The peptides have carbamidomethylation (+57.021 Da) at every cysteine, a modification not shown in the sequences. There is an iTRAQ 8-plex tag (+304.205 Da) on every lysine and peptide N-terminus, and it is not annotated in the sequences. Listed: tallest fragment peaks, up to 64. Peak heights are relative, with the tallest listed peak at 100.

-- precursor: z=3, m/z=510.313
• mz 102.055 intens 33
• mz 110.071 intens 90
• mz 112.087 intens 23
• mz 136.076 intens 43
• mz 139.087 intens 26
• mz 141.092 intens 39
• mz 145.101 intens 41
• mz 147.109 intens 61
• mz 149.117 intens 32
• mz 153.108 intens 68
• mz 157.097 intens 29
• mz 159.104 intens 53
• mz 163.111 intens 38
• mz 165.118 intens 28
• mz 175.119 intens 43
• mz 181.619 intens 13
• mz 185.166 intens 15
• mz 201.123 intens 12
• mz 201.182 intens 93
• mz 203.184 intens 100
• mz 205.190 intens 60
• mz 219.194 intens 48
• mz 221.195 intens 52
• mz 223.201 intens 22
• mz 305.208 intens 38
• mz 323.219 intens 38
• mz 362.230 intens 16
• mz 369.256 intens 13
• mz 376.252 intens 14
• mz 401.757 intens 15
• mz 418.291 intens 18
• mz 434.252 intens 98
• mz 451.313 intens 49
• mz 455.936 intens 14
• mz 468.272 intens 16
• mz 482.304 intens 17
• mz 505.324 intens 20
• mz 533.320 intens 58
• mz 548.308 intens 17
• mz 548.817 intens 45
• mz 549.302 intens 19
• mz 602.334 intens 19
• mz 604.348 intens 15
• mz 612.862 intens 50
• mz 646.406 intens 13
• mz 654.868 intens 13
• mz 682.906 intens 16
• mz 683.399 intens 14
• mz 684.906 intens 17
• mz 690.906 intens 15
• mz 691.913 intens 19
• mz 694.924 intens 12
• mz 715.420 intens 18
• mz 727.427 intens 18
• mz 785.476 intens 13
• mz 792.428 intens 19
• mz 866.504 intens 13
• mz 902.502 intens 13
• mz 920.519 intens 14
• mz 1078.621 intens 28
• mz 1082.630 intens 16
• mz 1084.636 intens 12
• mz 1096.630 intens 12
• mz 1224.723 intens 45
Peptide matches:
- EVIRFEK (confidence 90%)
Modified residues: only the fixed ones | Chemical formula: C56[13C]14H117N17[15N]2O18 | Share of listed intensity explained: 19% | Residues whose order the peaks leave open: F5-E6
Peak annotations: imm. E = 102.055; imm. R-NH3 = 112.087; b4 2+ = 401.757; b1 = 434.252; y1 = 451.313; a2 = 505.324; b2 = 533.320; b3 = 646.406; y3 = 727.427; b4-NH3 = 785.476; y4-NH3 = 866.504; b6 = 1078.621

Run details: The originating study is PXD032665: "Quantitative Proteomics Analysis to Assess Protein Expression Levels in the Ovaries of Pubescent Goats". Organism of origin: Capra hircus. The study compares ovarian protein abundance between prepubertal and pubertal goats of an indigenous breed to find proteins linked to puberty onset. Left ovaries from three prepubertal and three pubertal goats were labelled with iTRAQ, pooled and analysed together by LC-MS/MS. Protease used: trypsin. Instrument of acquisition: Q Exactive HF.